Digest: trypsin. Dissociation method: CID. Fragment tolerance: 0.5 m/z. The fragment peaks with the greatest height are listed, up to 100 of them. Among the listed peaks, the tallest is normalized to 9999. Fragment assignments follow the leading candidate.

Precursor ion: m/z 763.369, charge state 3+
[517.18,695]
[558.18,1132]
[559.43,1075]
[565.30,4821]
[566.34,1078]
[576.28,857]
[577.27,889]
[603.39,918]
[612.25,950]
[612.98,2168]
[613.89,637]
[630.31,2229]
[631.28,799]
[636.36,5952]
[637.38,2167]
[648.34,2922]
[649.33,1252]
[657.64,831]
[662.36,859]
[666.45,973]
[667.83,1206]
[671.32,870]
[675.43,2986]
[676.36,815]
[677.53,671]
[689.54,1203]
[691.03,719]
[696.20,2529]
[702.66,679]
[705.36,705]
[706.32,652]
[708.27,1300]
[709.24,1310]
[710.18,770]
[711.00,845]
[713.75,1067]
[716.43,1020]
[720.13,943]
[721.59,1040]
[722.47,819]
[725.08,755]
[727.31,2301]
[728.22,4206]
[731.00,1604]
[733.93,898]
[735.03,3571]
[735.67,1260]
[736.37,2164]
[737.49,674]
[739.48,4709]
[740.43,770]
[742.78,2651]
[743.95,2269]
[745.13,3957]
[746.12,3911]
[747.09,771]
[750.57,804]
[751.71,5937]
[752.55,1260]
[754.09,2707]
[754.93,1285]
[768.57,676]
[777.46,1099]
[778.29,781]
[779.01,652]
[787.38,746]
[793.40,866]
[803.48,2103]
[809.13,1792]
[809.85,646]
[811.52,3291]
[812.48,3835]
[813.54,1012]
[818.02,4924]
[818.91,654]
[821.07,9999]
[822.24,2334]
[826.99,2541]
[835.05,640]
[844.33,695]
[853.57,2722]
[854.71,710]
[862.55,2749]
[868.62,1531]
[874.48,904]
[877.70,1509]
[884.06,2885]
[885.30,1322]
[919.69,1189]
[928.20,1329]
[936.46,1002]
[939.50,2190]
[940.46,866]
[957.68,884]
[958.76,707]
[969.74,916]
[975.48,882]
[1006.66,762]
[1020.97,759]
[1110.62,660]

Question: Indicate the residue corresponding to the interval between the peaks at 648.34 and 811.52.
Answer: The gap comes to 163.18. The residue that fits is tyrosine (Y), residue mass 163.06.

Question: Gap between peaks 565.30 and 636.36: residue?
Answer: For a gap of 71.06, the match is alanine (A), with residue mass 71.04.

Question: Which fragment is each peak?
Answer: 565.30 [y5], 636.36 [y6], 936.46 [y9], 675.43 [y15²⁺], 739.48 [y16²⁺], 821.07 [y17²⁺], 877.70 [y18²⁺], 928.20 [y19²⁺], 648.34 [b6], 811.52 [b7], 1110.62 [b10], 612.98 [b12²⁺], 733.93 [b15²⁺], 777.46 [b16²⁺], 826.99 [b17²⁺], 862.55 [b18²⁺], 1020.97 [b21²⁺], 517.18 [b5-H2O], 793.40 [b7-H2O], 818.02 [b17-H2O²⁺], 939.50 [b8 or b20²⁺], 566.34 [y5 iso1], 637.38 [y6 iso1], 649.33 [b6 iso1]

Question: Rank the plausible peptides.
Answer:
1. GFQTTLYQGNGGGANSVAPGYTK | near certain

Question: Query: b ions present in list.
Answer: b6, b7, b10, b12, b15, b16, b17, b18 and b21.

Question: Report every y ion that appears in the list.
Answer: y5, y6, y9, y15, y16, y17, y18 and y19.

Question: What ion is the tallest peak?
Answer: You are looking at y17²⁺ at m/z 821.07, which corresponds to the last 17 residues (YQGNGGGANSVAPGYTK), charge 2+.